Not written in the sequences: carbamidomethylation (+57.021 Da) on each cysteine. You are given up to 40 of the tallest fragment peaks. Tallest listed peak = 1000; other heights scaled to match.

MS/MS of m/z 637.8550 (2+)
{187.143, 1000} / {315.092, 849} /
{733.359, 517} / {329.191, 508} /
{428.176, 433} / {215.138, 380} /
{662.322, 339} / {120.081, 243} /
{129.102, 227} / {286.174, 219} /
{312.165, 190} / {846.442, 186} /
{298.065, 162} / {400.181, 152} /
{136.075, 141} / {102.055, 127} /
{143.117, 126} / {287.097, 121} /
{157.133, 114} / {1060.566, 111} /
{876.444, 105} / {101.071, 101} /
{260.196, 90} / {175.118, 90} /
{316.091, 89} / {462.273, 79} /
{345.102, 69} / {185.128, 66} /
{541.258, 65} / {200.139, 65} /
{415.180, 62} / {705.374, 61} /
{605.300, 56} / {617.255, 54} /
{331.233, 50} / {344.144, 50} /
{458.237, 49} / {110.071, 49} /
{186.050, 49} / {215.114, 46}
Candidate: TIAIADEVMAKL
Reliability: confident, 99%
Chemical formula: C56H99N13O18S; Calculated monoisotopic mass: 1273.6952 Da; Matched intensity: 30%; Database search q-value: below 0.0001; Measured neutral mass: 1273.695 Da
Labelled peaks:
y2	260.196
y3	331.233
y4	462.273
y8	876.444
y10	1060.566
b2	215.138
b3	286.174
a2	187.143
DEV internal	344.144
ADEV internal	415.180
imm(E)	102.055

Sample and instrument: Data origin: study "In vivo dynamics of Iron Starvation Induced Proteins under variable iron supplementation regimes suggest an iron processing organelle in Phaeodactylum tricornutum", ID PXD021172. The sample is from Phaeodactylum tricornutum. The protein sample was treated with trypsin for digestion. The mass spectrometer was Q Exactive Plus.